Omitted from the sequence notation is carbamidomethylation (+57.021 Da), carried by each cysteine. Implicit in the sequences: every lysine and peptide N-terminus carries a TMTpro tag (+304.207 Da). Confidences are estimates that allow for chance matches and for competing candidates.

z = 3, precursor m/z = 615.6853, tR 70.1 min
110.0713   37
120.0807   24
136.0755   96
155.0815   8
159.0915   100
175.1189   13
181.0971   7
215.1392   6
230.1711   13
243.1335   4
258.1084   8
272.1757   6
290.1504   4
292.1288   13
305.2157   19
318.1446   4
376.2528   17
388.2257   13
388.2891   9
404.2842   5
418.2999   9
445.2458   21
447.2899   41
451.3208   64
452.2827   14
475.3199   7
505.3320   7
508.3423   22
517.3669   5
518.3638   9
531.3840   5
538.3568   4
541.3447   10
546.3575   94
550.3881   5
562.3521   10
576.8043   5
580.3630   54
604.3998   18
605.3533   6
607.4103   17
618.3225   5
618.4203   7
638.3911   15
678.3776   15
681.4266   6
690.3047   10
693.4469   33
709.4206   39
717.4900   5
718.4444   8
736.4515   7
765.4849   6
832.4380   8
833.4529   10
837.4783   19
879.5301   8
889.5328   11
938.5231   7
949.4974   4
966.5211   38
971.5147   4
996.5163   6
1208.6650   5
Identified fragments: 451.3208: y1; 580.3630: y2; 693.4469: y3; 879.5301: y4; 376.2528: b1; 447.2899: b2; 546.3575: b3; 709.4206: b4; 837.4783: b5; 966.5211: b6; 562.3521: y2-H2O; 949.4974: b6-NH3; 518.3638: a3; 681.4266: a4; 938.5231: a6; 215.1392: internal LE-CO; 243.1335: internal LE; 258.1084: internal QE; 292.1288: internal YQ; 136.0755: Y immonium; 159.0915: W immonium; 305.2157: whole tag
Putative peptide: AAVYQEWLEK (prob. 0.99)
PTMs: only the fixed ones
Monoisotopic mass: 1844.0329 Da
Precursor mass error: +0.6 ppm
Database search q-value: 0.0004
Residues the ladder does not order: none

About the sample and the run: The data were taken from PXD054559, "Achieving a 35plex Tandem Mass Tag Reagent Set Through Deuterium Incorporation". The origin of the sample is Homo sapiens. Proteins were cut into peptides with trypsin. Spectra were acquired by HCD fragmentation.